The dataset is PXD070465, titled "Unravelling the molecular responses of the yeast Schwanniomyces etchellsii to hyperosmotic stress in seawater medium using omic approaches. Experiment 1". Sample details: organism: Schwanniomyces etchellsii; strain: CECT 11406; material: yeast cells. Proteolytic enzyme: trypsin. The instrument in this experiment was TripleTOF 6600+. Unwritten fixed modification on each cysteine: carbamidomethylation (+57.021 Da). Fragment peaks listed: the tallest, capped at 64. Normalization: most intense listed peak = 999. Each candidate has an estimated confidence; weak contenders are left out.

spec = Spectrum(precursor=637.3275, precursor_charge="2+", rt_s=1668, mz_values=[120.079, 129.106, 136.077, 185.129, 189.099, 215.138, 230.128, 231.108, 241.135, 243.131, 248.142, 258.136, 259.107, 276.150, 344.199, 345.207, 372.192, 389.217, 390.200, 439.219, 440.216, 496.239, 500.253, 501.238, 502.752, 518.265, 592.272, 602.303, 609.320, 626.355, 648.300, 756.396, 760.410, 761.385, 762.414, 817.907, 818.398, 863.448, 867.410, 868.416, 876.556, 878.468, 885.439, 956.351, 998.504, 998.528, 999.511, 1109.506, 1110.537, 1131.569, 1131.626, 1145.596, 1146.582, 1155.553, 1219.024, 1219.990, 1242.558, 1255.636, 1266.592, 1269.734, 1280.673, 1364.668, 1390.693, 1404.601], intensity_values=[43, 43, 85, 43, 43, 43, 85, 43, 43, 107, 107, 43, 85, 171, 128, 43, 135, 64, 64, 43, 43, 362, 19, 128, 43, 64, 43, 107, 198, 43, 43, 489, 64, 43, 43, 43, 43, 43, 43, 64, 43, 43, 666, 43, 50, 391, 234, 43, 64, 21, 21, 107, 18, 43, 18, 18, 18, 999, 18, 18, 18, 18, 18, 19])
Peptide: QFIEFLGYEK (99%)
Modifications: none
Formula: C62H88N12O17
Theoretical neutral mass: 1272.6390 Da
Precursor error: +1.1 ppm
Matched intensity: 52%
Cleavages seen: 8 of 9
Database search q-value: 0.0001
Precursor neutral mass: 1272.640 Da
Fragment assignments:
885.439: y7+
756.396: y6+
998.528: y8+
496.239: y4+
609.320: y5+
372.192: b3-NH3+
501.238: b4-NH3+
248.142: a2+
1145.596: y9+
136.077: immonium Y
259.107: b2-NH3+
389.217: b3+
518.265: b4+
760.410: b6-H2O+
868.416: y7-NH3+
998.504: b8+
867.410: y7-H2O+
120.079: immonium F
439.219: y3+
648.300: b5-NH3+
761.385: b6-NH3+
818.398: b7-NH3+
500.253: b4-H2O+